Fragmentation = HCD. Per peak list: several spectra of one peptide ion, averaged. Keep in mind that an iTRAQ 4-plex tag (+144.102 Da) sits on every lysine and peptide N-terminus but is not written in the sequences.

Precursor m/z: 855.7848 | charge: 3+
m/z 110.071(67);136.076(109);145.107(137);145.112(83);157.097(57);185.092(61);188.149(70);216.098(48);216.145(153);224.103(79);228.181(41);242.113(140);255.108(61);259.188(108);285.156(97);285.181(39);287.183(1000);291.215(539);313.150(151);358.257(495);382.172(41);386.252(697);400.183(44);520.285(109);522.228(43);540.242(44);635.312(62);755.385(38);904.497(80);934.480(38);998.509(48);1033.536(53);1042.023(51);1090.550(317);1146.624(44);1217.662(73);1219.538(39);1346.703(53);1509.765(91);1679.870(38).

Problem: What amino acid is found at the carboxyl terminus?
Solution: K, that is, lysine.

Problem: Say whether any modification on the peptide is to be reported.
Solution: No, there is none to report.

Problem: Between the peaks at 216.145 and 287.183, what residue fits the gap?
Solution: Gap 71.038: alanine (A), residue mass 71.037.

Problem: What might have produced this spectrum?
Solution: AAVPSGASTGIYEALELRDNDK
Confidence: 99%

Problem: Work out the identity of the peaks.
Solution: y1 (291.22); y3 (520.29); y4 (635.31); y6 (904.50); y7 (1033.54); y8 (1146.62); y9 (1217.66); y10 (1346.70); y11 (1509.77); y11^2+ (755.39); y13 (1679.87); y15^2+ (934.48); y17^2+ (998.51); y18^2+ (1042.02); y19^2+ (1090.55); b1 (216.15); b2 (287.18); b3 (386.25); a1 (188.15); a2 (259.19); a3 (358.26); internal-PS-CO (157.10); internal-PS (185.09); internal-SGA (216.10); internal-PSG-H2O (224.10); internal-PSG (242.11); internal-PSGA (313.15); internal-PSGAS (400.18); Imm-Y (136.08); tag ion (145.11)